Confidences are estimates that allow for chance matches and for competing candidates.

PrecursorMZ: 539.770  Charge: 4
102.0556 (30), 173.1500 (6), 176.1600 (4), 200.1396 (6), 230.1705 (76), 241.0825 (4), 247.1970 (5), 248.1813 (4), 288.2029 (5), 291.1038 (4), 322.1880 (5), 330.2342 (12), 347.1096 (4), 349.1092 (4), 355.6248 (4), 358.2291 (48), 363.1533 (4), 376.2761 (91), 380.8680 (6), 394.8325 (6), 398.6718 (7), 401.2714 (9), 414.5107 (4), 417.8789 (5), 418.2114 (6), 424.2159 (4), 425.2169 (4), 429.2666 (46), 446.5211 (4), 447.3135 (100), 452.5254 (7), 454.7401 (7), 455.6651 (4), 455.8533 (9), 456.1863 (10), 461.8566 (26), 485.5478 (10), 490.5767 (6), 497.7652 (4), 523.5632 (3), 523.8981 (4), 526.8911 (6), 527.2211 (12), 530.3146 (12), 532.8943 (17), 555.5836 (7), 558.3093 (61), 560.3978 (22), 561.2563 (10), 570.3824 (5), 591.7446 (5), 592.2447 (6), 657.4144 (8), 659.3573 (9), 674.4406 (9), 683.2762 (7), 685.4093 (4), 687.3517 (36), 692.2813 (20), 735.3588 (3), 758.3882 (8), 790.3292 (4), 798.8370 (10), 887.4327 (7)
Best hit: [TMT6plex]-QAEEAEEQSNVNLAK[TMT6plex], carrying a calcium ion in place of two protons (+37.947 Da) at an undetermined site
Match confidence: 90%
Observed mass: 2155.051 Da
Peak assignments: 447.3135 y2, 376.2761 y1, 230.1705 whole tag, 558.3093 b3, 358.2291 b1, 429.2666 b2, 687.3517 b4, 102.0556 immonium E, 560.3978 y3, 330.2342 a1, 530.3146 a3, 674.4406 y4, 659.3573 a4, 401.2714 a2, 657.4144 y4-NH3, 758.3882 b5, 887.4327 b6, 735.3588 y11++

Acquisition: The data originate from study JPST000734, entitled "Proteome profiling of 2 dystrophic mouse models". The sample was taken from Mus musculus. Protease: trypsin. Tandem mass spectra were obtained on Q Exactive by means of HCD fragmentation.